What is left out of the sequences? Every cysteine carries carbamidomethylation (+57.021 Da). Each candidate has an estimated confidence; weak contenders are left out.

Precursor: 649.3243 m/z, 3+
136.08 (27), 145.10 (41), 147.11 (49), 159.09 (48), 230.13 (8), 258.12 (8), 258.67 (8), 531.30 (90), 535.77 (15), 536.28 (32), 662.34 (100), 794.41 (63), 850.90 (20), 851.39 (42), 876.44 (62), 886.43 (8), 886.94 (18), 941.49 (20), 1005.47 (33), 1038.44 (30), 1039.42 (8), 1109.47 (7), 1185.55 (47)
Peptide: RFINMVDEFYDRNVK
Probability: 0.99
PTMs: none | Chemical formula: C87H132N24O25S | Theoretical neutral mass: 1944.9516 Da | Error: -0.3 ppm | Explained intensity: 69% | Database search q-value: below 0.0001 | From protein: Cell division protein ZapE (zapE, Q88NA0) | Position in protein: 306-320 | Species: Pseudomonas putida
Fragment ions:
Y immonium: 136.08
y1: 147.11
y4 2+: 258.67
b4: 531.30
y8 2+: 535.77
b5: 662.34
y6: 794.41
b13 2+: 850.90
b7: 876.44
y14-H2O 2+: 886.43
y7: 941.49
b8: 1005.47
y9: 1185.55

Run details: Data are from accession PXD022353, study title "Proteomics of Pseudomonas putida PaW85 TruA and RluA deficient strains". Biological source: Pseudomonas putida KT2440. Conditions of this sample: strain: PaW85 (KT2440 isogenic); material: whole cells; genotype: wild type; medium: M9 glucose + casamino acids; time: mid-log phase. The peptides result from digestion with trypsin. The spectra were recorded on LTQ Orbitrap XL.